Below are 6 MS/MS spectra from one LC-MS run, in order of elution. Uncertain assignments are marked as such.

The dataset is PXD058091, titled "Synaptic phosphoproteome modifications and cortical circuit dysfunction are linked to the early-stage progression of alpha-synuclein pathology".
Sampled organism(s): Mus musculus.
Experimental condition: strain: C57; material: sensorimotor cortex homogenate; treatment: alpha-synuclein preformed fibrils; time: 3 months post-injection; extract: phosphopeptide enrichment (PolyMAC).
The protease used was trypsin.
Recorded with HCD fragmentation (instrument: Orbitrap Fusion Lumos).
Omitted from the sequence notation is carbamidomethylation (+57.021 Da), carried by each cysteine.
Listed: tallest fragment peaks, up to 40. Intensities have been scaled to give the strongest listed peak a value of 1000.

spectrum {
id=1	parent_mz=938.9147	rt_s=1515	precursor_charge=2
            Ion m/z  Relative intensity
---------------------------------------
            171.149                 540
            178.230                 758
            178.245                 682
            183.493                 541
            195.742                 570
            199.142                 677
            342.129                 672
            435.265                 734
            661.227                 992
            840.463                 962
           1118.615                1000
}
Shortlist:
  VVVHKETEIT[Phospho]PEDGED	uncertain, 45%
  VVVHKET[Phospho]EITPEDGED	outside chance, 15%
  anything else	uncertain, 40%
Too few site-determining ions to place the modification firmly.
Fragment assignments (top candidate): a2 171.149, b2 199.142, PED internal 342.129, b4 435.265, y6 661.227, b10-98 1118.615

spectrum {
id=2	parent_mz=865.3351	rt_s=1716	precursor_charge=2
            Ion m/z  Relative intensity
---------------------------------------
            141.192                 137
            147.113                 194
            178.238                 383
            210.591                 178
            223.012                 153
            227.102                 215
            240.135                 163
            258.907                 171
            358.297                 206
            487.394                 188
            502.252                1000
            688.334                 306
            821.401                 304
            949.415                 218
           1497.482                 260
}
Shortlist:
  TASDS[Phospho]DEQQWPEEK	outside chance, 25%
  TAS[Phospho]DSDEQQWPEEK	outside chance, 25%
  T[Phospho]ASDSDEQQWPEEK	outside chance, 15%
  anything else	outside chance, 35%
Too few site-determining ions to place the modification firmly.
Fragment assignments (top candidate): y1 147.113, y4 502.252, y5 688.334

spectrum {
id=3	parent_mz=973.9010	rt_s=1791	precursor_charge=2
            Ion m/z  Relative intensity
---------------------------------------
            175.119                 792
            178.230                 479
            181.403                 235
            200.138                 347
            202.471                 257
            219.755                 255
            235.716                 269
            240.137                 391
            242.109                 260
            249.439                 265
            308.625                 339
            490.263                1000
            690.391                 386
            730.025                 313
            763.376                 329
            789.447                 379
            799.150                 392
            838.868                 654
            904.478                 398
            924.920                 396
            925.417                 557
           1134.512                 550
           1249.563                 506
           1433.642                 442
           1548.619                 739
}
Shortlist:
  TAKDS[Phospho]DDDDDVTVTVDR	secure, 99%
Fragment assignments: y1 175.119, AK internal 200.138, y4 490.263, y6 690.391, y7 789.447, y15-98(2+) 838.868, y8 904.478, parent-98(2+) 924.920, parent-98(2+) M+1 925.417, y10 1134.512, y11 1249.563, y14-98 1548.619

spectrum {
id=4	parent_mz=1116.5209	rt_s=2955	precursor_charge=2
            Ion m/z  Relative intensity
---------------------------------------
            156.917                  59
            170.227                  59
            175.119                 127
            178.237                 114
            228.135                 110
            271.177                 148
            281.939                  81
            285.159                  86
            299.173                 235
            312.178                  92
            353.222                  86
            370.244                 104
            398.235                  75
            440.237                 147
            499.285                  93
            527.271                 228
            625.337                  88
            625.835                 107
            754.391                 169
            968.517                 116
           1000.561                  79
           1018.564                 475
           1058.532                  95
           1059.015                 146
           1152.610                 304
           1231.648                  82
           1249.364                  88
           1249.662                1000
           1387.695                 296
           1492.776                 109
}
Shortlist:
  LGGAVEDSSS[Phospho]PPSTLNLSGAHR	probable, 85%
  LGGAVEDS[Phospho]SSPPSTLNLSGAHR	outside chance, 10%
Too few site-determining ions to place the modification firmly.
Fragment assignments (top candidate): y1 175.119, b3 228.135, a4 271.177, b4 299.173, y2 312.178, a5 370.244, b5 398.235, y4 440.237, y5 527.271, y12(2+) 625.337, y12(2+) M+1 625.835, y7 754.391, y9 968.517, y11 1152.610, y12-18 1231.648, y12 1249.662

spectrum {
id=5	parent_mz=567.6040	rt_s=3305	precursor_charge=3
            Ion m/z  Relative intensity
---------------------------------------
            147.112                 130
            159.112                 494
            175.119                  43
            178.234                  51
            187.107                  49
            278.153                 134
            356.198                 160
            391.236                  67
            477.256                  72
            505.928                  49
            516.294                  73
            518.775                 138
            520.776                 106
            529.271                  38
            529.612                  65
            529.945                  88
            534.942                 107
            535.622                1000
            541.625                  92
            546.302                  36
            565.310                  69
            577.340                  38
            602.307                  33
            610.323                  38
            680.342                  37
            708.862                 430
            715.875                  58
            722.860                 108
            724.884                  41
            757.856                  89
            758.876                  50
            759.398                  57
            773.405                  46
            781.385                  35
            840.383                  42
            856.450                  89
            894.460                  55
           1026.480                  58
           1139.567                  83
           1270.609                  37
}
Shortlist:
  SVS[Phospho]QERLEDSVLMK	probable, 90%
Fragment assignments: y1 147.112, a2 159.112, b2 187.107, y2 278.153, y3 391.236, parent-98(3+) 534.942, y5 577.340, y10(2+) 610.323, y12-98(2+) 708.862, y12(2+) 757.856, b9-98 1026.480

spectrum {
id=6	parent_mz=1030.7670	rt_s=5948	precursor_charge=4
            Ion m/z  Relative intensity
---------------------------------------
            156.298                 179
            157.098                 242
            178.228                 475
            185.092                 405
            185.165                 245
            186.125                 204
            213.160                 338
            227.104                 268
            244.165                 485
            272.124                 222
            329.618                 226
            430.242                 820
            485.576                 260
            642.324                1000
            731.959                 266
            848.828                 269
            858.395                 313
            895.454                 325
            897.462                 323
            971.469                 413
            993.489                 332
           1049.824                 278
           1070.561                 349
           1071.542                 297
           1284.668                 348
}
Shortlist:
  VLT[Phospho]PTQVMNRPSSISWDGLDPGKLYTLVLTDPDAPSR	outside chance, 20%
  VLTPTQVMNRPSSIS[Phospho]WDGLDPGKLYTLVLTDPDAPSR	outside chance, 10%
  VLTPTQVMNRPSS[Phospho]ISWDGLDPGKLYTLVLTDPDAPSR	outside chance, 10%
  VLTPTQVMNRPS[Phospho]SISWDGLDPGKLYTLVLTDPDAPSR	outside chance, 10%
  anything else	uncertain, 50%
Too few site-determining ions to place the modification firmly.
Fragment assignments (top candidate): PS-28 internal 157.098, PS internal 185.092, a2 185.165, GK internal 186.125, b2 213.160, PSS internal 272.124, y4 430.242, y6 642.324, y8 858.395, y9 971.469, y10 1070.561, y12 1284.668